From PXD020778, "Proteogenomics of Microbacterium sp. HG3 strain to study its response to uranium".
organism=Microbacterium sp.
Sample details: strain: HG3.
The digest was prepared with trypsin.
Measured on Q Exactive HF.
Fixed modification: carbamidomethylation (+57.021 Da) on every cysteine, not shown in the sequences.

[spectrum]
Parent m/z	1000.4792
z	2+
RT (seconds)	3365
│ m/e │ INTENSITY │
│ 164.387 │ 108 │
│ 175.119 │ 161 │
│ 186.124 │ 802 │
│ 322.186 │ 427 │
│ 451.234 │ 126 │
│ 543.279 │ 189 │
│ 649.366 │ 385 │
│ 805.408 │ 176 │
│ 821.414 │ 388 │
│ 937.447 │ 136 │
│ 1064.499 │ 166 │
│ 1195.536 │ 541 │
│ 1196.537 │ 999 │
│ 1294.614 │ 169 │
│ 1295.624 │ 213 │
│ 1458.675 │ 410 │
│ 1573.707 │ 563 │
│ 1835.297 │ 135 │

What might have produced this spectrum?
{"LEGKDYVMQDGDVVEFR": 0.99}

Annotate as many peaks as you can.
mz,ion
175.119,y1
186.124,internal-GK
322.186,y2
451.234,y3
543.279,b5
649.366,y5
805.408,b7
821.414,y7
1064.499,b9
1195.536,y10
1294.614,y11
1295.624,y11 isotope

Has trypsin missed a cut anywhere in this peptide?
Cleavage was missed after K4, for a total of 1.

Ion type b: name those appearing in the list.
b5, b7 and b9.

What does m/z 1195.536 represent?
m/z 1195.536 corresponds to y10, i.e. the last 10 residues (MQDGDVVEFR), charge 1+.